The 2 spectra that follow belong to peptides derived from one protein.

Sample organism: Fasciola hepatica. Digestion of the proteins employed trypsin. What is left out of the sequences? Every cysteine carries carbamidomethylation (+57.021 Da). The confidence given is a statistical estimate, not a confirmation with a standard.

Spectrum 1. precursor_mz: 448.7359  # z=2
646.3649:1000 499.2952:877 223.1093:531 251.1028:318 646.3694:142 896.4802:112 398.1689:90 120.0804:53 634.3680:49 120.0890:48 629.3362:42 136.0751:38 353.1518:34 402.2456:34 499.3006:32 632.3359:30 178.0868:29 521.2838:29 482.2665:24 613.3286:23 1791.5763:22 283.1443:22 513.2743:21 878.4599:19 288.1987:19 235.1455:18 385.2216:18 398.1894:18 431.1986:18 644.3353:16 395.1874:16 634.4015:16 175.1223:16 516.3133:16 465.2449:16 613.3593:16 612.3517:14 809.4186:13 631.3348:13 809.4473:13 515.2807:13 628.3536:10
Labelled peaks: 175.1223 [y1]; 288.1987 [y2]; 402.2456 [y3]; 499.3006 [y4]; 646.3649 [y5]; 809.4186 [y6]; 251.1028 [b2]; 398.1689 [b3]; 385.2216 [y3-NH3]; 482.2665 [y4-NH3]; 629.3362 [y5-NH3]; 223.1093 [a2]; 120.0804 [imm F]; 136.0751 [imm Y]
Proposed peptide: SYFPNLR
P(correct): 99%

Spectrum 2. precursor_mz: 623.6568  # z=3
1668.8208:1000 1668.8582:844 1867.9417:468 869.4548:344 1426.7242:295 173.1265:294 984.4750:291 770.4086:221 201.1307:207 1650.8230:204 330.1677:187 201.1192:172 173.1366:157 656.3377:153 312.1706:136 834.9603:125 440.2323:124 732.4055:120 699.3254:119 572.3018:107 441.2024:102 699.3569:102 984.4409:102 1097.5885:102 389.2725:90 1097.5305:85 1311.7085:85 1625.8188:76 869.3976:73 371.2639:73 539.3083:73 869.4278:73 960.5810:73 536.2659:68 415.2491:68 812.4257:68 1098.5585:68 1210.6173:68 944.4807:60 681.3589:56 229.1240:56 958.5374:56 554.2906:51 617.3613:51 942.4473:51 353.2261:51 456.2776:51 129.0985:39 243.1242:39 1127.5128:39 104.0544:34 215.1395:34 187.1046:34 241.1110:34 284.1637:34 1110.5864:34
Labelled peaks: 440.2323 [y3]; 539.3083 [y4]; 699.3254 [y5]; 812.4257 [y6]; 869.4278 [y7]; 984.4750 [y8]; 1097.5305 [y9]; 1210.6173 [y10]; 1311.7085 [y11]; 656.3377 [y11(2+)]; 1426.7242 [y12]; 770.4086 [y13(2+)]; 1668.8208 [y14]; 330.1677 [b3]; 1650.8230 [y14-H2O]; 173.1265 [a2]; 215.1395 [TL internal]
Proposed peptide: TVELDTLLDGICVQHR
P(correct): 99%

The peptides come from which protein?
Severin (D915_008120, A0A2H1C006).

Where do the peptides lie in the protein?
TVELDTLLDGICVQHR (112-127), SYFPNLR (139-145).

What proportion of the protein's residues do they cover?
6%, that is 23 of 373 residues.